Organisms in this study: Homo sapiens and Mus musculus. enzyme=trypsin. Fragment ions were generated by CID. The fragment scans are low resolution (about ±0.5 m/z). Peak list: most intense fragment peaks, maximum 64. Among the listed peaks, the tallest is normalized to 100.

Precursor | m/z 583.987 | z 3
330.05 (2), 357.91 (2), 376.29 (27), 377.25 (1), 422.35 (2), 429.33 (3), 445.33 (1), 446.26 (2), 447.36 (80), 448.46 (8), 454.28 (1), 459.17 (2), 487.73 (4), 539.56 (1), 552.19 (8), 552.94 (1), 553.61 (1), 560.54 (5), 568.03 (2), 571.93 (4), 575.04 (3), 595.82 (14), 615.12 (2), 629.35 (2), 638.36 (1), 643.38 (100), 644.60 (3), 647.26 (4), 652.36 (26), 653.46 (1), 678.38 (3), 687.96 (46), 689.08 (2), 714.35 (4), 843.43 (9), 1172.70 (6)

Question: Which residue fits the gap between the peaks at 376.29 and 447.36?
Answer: The separation is 71.07, consistent with alanine (A) at residue mass 71.04.

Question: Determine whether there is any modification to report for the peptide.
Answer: Yes, the following: a TMT 6/10/11-plex tag on the N-terminus and a TMT 6/10/11-plex tag on K11.

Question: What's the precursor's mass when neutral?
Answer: The expression (m/z − 1.00728) × 3 evaluates to 1748.939 Da.

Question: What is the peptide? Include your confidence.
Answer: [TMT6plex]-QEQVEMESLAK[TMT6plex], 0.99

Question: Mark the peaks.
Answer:
  643.38 b9-H2O 2+
  447.36 y2
  687.96 b10 2+
  376.29 y1
  652.36 b9 2+
  595.82 b8 2+
  843.43 b5
  448.46 y2 isotope
  552.19 b7 2+
  560.54 y3
  647.26 y4
  714.35 b4
  487.73 b6 2+
  429.33 y2-H2O
  629.35 y4-H2O
  422.35 b5 2+
  377.25 y1 isotope